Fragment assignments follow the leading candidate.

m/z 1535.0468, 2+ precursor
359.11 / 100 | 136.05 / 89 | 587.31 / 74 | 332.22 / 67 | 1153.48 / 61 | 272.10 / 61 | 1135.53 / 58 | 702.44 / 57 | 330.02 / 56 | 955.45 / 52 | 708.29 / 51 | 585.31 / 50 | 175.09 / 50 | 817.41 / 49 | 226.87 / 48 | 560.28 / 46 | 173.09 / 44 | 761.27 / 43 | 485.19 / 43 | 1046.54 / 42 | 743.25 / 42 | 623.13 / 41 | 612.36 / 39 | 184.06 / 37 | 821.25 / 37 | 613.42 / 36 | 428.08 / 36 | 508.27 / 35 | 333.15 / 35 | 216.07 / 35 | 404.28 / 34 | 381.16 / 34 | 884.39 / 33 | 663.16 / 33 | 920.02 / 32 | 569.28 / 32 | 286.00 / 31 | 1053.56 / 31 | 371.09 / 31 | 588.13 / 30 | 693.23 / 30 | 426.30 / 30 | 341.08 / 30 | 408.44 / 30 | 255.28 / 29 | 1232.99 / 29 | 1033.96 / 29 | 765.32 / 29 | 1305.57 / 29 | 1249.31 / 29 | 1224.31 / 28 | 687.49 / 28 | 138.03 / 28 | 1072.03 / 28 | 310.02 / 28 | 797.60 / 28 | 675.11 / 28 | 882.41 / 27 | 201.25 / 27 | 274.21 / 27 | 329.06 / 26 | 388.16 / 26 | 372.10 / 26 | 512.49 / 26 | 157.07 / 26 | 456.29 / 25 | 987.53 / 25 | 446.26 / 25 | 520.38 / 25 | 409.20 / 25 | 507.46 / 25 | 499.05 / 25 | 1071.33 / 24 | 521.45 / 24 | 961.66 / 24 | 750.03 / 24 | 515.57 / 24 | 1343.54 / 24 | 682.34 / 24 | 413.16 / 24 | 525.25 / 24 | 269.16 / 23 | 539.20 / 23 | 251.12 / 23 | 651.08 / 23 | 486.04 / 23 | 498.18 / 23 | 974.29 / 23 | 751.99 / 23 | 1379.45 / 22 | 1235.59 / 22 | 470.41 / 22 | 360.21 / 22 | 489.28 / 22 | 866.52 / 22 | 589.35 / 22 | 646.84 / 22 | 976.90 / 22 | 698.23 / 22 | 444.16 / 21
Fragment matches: no assignments
Peptide matches: unassigned
Neutral mass: 3068.079 Da

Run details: Sample: Mus musculus. The mass spectrometer used for acquisition was Orbitrap Fusion Lumos. MS2 resolution: low (0.5 m/z tolerance).